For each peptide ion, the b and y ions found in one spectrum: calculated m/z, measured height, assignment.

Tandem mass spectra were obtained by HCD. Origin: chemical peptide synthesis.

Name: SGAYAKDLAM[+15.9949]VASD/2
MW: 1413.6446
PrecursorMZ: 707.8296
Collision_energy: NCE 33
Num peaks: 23
134.045 16 y1
145.061 24 b2
216.098 43 b3
221.077 94 y2
292.114 19 y3
379.161 19 b4
391.182 7 y4
403.706 4 b8++
439.224 27 b9++
450.198 24 b5
512.742 100 b10++
538.218 2 y5
562.276 6 b11++
578.293 8 b6
641.311 3 b13++
693.320 17 b7
806.404 21 b8
877.441 85 b9
965.461 5 y9
1024.477 79 b10
1036.498 5 y10
1123.545 11 b11
1194.582 4 b12

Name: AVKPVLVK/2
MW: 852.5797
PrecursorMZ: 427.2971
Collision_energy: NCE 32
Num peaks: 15
147.113 32 y1
171.113 14 b2
246.181 16 y2
278.197 2 y5++
299.208 1 b3
342.244 19 y6++
359.265 17 y3
391.779 2 y7++
458.334 6 y4
495.329 7 b5
555.386 100 y5
608.413 14 b6
683.481 47 y6
707.481 3 b7
782.550 3 y7

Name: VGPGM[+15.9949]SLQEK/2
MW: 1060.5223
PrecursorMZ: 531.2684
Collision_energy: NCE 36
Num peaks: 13
147.113 22 y1
157.097 13 b2
276.155 18 y2
311.171 2 b4
404.214 15 y3
453.223 100 y8++
481.734 32 y9++
517.298 14 y4
604.330 42 y5
751.365 20 y6
808.387 73 y7
905.440 11 y8
962.461 15 y9

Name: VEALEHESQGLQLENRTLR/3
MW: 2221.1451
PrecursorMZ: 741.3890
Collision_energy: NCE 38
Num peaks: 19
175.119 54 y1
229.118 87 b2
288.203 4 y2
300.155 81 b3
330.201 13 y5++
389.251 4 y3
413.239 2 b4
571.836 3 y9++
600.346 12 y10++
659.395 4 y5
664.376 16 y11++
679.341 5 b6
707.892 100 y12++
772.413 92 y13++
840.942 97 y14++
905.464 62 y15++
962.006 20 y16++
997.524 40 y17++
1062.046 11 y18++

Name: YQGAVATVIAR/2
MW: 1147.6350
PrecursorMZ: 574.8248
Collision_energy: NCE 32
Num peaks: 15
175.119 7 y1
246.156 3 y2
292.129 24 b2
349.151 13 b3
359.240 4 y3
420.188 5 b4
458.309 4 y4
519.256 1 b5
559.356 14 y5
630.393 31 y6
729.462 24 y7
790.409 1 b8
800.499 9 y8
857.520 100 y9
985.579 3 y10

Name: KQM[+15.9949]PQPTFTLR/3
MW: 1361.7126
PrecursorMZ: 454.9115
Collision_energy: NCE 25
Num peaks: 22
175.119 4 y1
195.129 1 y3++
202.602 2 b3++
251.128 5 b4++
257.161 2 b2
268.663 4 y4++
288.203 4 y2
315.157 21 b5++
363.684 3 b6++
367.713 52 y6++
389.251 20 y3
404.196 48 b3
414.208 9 b7++
480.269 5 y8++
501.249 6 b4
536.319 49 y4
553.787 1 y9++
629.308 34 b5
637.367 17 y5
726.360 1 b6
734.420 100 y6
827.408 2 b7